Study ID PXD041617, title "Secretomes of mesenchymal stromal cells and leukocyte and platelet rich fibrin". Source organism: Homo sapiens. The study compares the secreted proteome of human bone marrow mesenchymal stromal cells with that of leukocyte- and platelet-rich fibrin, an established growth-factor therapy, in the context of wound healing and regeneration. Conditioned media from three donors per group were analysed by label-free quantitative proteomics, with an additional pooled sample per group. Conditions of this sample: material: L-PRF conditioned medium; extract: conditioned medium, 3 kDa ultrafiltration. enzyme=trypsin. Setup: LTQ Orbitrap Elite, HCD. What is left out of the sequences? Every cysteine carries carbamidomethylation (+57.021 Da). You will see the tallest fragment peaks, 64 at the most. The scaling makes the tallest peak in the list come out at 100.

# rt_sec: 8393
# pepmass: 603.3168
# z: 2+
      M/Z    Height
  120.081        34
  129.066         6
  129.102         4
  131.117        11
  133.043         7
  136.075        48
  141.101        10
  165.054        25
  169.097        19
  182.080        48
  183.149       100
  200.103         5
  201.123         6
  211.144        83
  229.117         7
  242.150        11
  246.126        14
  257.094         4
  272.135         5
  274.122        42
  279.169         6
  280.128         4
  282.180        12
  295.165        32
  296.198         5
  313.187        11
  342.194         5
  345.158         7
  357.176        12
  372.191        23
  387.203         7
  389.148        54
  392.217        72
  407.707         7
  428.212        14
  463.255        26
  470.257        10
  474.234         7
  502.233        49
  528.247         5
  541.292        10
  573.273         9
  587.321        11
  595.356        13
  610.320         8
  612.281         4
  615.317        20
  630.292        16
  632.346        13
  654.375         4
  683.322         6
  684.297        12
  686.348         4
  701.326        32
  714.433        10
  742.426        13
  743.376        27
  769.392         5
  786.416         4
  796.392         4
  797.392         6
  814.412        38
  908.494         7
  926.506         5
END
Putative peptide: ICLDLQAPLY
Match confidence: 99%
Modifications: only the fixed ones
Formula: C55H88N12O16S
Calculated mass: 1204.6162 Da
Bond coverage: 8 of 9
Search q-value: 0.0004
Protein: Platelet factor 4 (PF4, P02776)
Neutral mass: 1204.619 Da
Termini: one end was not made by the enzyme
Annotation: 133.043 Imm-C(cam); 136.075 Imm-Y; 182.080 y1; 246.126 a2; 274.122 b2; 282.180 int(APL); 295.165 y2; 313.187 int(LQA); 357.176 int(DLQ); 387.203 b3; 389.148 int(CLD); 392.217 y3; 428.212 int(DLQA); 463.255 y4; 470.257 int(LDLQ); 474.234 a4; 502.233 b4; 587.321 a5; 615.317 b5; 743.376 b6; 786.416 a7; 797.392 b7-NH3; 814.412 b7